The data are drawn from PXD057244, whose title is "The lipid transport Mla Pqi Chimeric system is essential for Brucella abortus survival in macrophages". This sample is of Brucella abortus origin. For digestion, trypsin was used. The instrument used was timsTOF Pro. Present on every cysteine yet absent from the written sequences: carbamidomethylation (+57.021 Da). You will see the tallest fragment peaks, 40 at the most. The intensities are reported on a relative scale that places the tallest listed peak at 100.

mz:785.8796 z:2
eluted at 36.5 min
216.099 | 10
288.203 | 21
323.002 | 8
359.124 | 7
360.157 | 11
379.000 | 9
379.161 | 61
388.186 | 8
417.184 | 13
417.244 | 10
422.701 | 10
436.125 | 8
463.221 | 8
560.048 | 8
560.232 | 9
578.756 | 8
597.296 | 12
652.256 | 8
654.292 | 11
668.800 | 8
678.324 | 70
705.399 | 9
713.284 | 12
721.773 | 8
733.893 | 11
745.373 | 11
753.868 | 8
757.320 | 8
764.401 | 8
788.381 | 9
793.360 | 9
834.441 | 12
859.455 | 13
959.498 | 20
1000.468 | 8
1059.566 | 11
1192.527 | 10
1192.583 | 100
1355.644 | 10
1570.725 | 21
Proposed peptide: SQYPDFETSVEIR [fairly confident]
Monoisotopic mass: 1569.7311 Da
Error: +8.6 ppm
Share of listed intensity explained: 48%
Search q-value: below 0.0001
Measured neutral mass: 1569.745 Da
Identified fragments:
- b2, 216.099
- y2, 288.203
- internal PDF, 360.157
- b3, 379.161
- y3, 417.244
- y11^2, 678.324
- y10, 1192.583
- y11, 1355.644